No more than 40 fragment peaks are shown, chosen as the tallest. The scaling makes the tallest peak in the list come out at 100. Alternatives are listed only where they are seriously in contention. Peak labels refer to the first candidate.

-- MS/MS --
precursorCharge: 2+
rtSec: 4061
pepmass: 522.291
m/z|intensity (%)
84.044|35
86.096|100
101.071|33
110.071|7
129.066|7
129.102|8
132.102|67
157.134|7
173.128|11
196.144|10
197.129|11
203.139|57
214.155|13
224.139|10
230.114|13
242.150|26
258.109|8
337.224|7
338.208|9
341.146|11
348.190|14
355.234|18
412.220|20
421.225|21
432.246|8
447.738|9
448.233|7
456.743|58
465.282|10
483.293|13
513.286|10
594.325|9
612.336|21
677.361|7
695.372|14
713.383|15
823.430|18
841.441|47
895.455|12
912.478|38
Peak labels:
- y(1) +L, 132.102
- y(2) +A, 203.139
- y(4) +TQ, 432.246
- b(2) +QL, 242.150
- b(3) +L, 355.234
- b(4) +Q, 483.293
- b(5) +E, 612.336
- b(6) +T, 713.383
- b(7) +Q, 841.441
- b(8) +A, 912.478
- b(2)-H2O, 224.139
- b(3)-H2O, 337.224
- b(3)-NH3, 338.208
- b(4)-H2O, 465.282
- b(5)-H2O, 594.325
- b(6)-H2O, 695.372
- b(7)-H2O, 823.430
- b(8)-NH3, 895.455
- a(1), 101.071
- a(2), 214.155
- prec-H2O++, 513.286
- TQ internal, 230.114
- QE internal, 258.109
- imm E-H2O, 84.044
- imm L/I, 86.096
ID: QLLQETQAL
Match confidence: secure
Modified residues: none
Theoretical neutral mass: 1042.5659 Da
Matched intensity: 75%
Bonds covered: 7 of 8
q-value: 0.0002
Taxon: Homo sapiens
Observed mass: 1042.567 Da
Order not shown by the fragments: Q1-L2

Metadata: The specimen is from Homo sapiens. Recorded for this sample: run type: fraction series; strain: SK-N-MC expressing HLA-A*02:01; material: cells; health: Ewing sarcoma; treatment: interferon gamma; dose: 100 IU/mL; time: 24 h; extract: HLA class I peptides (bb7.2 immunoprecipitation); fraction: 9. The peptides went into the measurement without being digested by a protease. The instrument in this experiment was Orbitrap Fusion; ions were fragmented by HCD.